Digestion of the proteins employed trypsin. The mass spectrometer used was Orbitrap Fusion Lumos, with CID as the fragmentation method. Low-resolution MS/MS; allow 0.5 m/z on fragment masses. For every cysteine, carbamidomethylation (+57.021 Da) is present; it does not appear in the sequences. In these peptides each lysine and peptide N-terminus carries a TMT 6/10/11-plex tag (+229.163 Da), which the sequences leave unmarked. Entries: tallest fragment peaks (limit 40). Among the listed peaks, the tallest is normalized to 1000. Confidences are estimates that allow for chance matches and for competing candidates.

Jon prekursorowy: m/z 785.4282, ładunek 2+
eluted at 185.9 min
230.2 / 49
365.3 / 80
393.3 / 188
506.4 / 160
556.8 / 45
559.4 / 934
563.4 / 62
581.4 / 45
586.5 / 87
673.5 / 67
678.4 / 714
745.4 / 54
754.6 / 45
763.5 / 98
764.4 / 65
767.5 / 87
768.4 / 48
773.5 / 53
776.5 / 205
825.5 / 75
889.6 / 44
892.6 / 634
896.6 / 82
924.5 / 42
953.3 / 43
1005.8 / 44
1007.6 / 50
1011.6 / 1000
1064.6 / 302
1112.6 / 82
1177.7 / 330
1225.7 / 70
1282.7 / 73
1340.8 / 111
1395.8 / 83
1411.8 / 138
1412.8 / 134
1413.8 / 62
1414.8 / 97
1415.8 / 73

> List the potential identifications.
YLGDFADTLGLR
Probability correct: 99%
Runners-up: none in contention

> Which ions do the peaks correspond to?
1011.6	b7
559.4	y5
678.4	b4
892.6	y8
1177.7	y11
1064.6	y10
776.5	parent-H2O++
393.3	b1
506.4	b2
1395.8	b11
1112.6	b8
896.6	b6
365.3	a1
825.5	b5
1282.7	b10
1225.7	b9
563.4	b3
745.4	y7
1007.6	y9

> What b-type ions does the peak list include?
b1, b2, b3, b4, b5, b6, b7, b8, b9, b10 and b11.